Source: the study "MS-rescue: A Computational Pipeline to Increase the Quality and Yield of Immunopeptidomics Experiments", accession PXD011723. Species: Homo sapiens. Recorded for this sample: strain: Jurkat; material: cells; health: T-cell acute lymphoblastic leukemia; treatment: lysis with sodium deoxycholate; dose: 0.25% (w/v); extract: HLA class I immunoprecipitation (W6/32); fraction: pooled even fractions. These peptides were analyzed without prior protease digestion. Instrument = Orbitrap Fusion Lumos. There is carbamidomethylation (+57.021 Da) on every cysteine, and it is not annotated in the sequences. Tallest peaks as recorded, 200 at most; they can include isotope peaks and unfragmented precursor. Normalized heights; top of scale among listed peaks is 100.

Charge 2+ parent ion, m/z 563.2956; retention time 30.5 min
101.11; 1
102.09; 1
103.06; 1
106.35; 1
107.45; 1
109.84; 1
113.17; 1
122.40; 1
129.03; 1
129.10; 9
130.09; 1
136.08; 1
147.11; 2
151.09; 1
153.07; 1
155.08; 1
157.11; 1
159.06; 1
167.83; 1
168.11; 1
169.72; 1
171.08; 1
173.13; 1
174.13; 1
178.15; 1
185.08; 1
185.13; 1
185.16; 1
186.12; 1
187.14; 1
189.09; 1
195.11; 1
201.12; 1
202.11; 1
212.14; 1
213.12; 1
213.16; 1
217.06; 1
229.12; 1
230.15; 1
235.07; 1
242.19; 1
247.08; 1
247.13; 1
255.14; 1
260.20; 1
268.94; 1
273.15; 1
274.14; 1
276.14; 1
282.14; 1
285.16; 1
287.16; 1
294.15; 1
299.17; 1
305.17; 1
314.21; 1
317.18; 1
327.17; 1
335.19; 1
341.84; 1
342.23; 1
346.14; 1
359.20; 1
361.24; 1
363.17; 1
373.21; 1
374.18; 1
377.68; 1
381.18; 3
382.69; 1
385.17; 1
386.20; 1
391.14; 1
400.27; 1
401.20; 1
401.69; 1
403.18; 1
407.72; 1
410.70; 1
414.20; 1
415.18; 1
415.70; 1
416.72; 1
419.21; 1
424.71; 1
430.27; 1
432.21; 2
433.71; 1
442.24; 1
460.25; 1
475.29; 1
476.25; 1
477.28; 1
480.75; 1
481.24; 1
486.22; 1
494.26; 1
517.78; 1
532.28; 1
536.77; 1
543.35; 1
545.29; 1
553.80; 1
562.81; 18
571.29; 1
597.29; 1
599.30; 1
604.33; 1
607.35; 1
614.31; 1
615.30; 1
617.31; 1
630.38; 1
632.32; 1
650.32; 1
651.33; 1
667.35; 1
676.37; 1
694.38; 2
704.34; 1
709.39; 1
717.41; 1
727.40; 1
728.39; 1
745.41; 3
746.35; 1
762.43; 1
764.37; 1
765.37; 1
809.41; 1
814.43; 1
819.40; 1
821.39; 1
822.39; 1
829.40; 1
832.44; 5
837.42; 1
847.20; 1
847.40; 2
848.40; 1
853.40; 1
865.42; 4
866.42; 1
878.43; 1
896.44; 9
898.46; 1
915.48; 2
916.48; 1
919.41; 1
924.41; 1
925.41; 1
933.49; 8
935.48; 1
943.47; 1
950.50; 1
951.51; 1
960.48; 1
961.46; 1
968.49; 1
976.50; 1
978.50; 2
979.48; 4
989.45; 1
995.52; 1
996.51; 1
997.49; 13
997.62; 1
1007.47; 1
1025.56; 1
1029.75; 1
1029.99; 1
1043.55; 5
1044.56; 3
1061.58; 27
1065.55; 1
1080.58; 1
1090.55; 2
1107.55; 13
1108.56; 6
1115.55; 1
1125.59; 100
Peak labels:
  1125.59 prec
  997.49 y9
  896.44 y8
  129.10 y1-H2O
  933.49 y9-CH4SO
  832.44 b8
  979.48 b9
  745.41 b7
  381.18 y3
  694.38 y6
  147.11 y1
  915.48 b9-CH4SO
  432.21 b4
  230.15 b2
  494.26 y4
  809.41 y7
  630.38 y6-CH4SO
  294.15 y2
  814.43 b8-H2O
  632.32 b6
  317.18 b3
  961.46 b9-H2O
  130.09 y1-NH3
  878.43 y8-H2O
  212.14 b2-H2O
  607.35 y5
  101.11 a1
  213.12 b2-NH3
  717.41 a7
  430.27 y4-CH4SO
  727.40 b7-H2O
  614.31 b6-H2O
  728.39 b7-NH3
  407.72 b8-H2O++
  363.17 y3-H2O
  604.33 a6
  543.35 y5-CH4SO
  403.18 internal SDSL
  481.24 b9-H2O++
  299.17 b3-H2O
  615.30 b6-NH3
  391.14 internal TSDS
  476.25 y4-H2O
  276.14 y2-H2O
  676.37 y6-H2O
  415.18 b4-NH3
  416.72 b8++
  414.20 b4-H2O
  373.21 b7++
  314.21 internal SLL
  916.48 b9-CH4SO M+1
Call: KTSDSLLSM[+15.9949]K (99%)
Mods: oxidation on M9 | Formula: C46H84N12O18S | Calculated mass: 1124.5747 Da | Precursor error: +1.7 ppm | Bond coverage: 9 of 9 | Taxon: Homo sapiens | Order not fixed by the main ion series: none